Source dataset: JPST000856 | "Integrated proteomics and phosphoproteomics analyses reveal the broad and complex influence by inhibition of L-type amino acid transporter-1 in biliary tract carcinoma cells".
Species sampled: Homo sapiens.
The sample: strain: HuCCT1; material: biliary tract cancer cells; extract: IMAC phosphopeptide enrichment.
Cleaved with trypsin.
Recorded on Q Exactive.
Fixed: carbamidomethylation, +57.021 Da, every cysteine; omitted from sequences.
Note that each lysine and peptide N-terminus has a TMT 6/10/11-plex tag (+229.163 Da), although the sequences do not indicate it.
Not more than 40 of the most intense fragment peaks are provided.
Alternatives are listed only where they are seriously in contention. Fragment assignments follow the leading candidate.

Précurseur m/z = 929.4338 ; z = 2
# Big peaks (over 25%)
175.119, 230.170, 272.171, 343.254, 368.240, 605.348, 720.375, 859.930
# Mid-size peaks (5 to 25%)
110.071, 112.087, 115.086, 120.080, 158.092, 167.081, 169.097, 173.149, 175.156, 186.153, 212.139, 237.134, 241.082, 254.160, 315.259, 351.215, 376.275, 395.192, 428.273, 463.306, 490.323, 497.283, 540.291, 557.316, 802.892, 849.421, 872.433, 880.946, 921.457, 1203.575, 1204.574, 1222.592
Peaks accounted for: [(112.087, "imm(R-NH3)"), (120.080, "imm(F)"), (158.092, "y1-NH3"), (175.119, "y1"), (230.170, "tag ion"), (315.259, "a1"), (343.254, "b1"), (428.273, "y3"), (490.323, "b2"), (540.291, "y4-NH3"), (557.316, "y4"), (605.348, "b3"), (720.375, "b4"), (849.421, "b5"), (1203.575, "b9-H3PO4")]
Plausible peptides:
- LFDDEAS[Phospho]VDEPRR (0.99)
Mods: phosphorylation on S7; Monoisotopic mass: 1856.8509 Da; Species: Homo sapiens; Order not shown by the fragments: A6-D9, P11-R12